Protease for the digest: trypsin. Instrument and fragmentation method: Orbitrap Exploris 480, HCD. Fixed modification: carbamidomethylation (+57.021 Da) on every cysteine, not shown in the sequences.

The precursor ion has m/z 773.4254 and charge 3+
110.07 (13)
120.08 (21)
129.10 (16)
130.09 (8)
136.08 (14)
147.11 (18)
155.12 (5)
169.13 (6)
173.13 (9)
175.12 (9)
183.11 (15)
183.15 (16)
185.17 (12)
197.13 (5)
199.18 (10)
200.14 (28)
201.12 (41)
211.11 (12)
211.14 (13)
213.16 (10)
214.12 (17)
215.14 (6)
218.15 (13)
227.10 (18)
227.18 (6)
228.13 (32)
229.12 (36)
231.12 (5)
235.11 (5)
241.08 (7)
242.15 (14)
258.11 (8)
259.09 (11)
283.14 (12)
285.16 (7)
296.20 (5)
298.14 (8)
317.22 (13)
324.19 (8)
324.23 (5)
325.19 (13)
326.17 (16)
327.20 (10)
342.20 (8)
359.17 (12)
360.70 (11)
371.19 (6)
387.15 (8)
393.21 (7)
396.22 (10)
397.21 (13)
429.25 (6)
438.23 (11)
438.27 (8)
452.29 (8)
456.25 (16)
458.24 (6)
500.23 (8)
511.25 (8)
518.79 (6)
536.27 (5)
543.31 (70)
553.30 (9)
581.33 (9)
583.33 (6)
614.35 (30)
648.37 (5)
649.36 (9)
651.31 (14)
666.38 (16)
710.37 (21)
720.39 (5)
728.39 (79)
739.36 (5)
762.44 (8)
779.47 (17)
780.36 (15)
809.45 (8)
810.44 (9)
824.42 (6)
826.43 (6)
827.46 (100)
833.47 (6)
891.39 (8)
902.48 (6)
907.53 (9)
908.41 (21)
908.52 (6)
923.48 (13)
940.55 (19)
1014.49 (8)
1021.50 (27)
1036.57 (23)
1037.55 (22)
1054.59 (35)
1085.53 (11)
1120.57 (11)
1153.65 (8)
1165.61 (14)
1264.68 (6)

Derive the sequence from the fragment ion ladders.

The uncharged mass of the precursor at m/z 773.4254 (3+) is 2317.254 Da.

The y series goes from the C-terminus, and its starting value is water plus a proton (19.018):
y1 147.11: +128.09 = K
y2 218.15: +71.04 = A
y3 317.22: +99.07 = V
y5 543.31: +226.09 = a gap, perhaps E + P
y6 614.35: +71.04 = A
y7 728.39: +114.04 = N
y8 827.46: +99.07 = V
y9 940.55: +113.09 = L/I
y10 1054.59: +114.04 = N
y11 1153.65: +99.06 = V
MH+ - last y ion: 1164.61 = a gap, not read here

b ions read from the N-terminal end; the starting point is a proton (1.007):
b2 229.12: +228.11 = a gap, perhaps D + L/I, or E + V, or M + P
b3 342.20: +113.08 = L/I
b4 456.25: +114.05 = N
b5 553.30: +97.05 = P
b6 666.38: +113.08 = L/I
b7 779.47: +113.09 = L/I
b8 907.53: +128.06 = Q
b9 1036.57: +129.04 = E
b10 1165.61: +129.04 = E
b11 1264.68: +99.07 = V

These singly charged ions give only part of the sequence: (228.11 Da)LNPLLQEEVNLVNA(226.09 Da)VAK. Mass does not tell L from I, so L stands for either.

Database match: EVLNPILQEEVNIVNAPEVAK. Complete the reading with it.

228.11 = EV (calculated 228.111)
226.09 = PE (calculated 226.095)
Peptide mass: 2317.253 Da (calculated).

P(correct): 99%
Peak identities: y8 (827.46) | y7 (728.39) | y5 (543.31) | a2 (201.12) | b2 (229.12) | y10 (1054.59) | LN internal (228.13) | y6 (614.35) | y2-18 (200.14) | b9 (1036.57) | PILQEE internal (710.37) | y9 (940.55) | PE internal (227.10) | y1 (147.11) | b7 (779.47) | VN internal (214.12) | y1-18 (129.10) | b6 (666.38) | b4 (456.25) | PEV internal (326.17) | PI-28 internal (183.15) | LQ internal (242.15) | b10 (1165.61) | y3 (317.22) | y2 (218.15) | PI internal (211.14) | APEV internal (397.21) | LNP internal (325.19) | b2-18 (211.11) | VL-28 internal (185.17) | NAP internal (283.14) | b4-18 (438.23) | EE internal (259.09) | VL internal (213.16) | IL-28 internal (199.18) | VLN internal (327.20) | b8 (907.53) | b6-17 (649.36) | y8-17 (810.44) | b5 (553.30) | PILQE internal (581.33) | QEE internal (387.15) | y1-17 (130.09) | b3 (342.20) | b3-18 (324.19) | b7-17 (762.44) | PILQ internal (452.29) | QE internal (258.11) | LQEE internal (500.23) | y8-18 (809.45) | y11 (1153.65) | APE internal (298.14) | LNPI internal (438.27) | VNA internal (285.16) | EE-18 internal (241.08) | LQE internal (371.19) | IL internal (227.18) | b11 (1264.68) | b5-17 (536.27) | PIL internal (324.23) | b6-18 (648.37)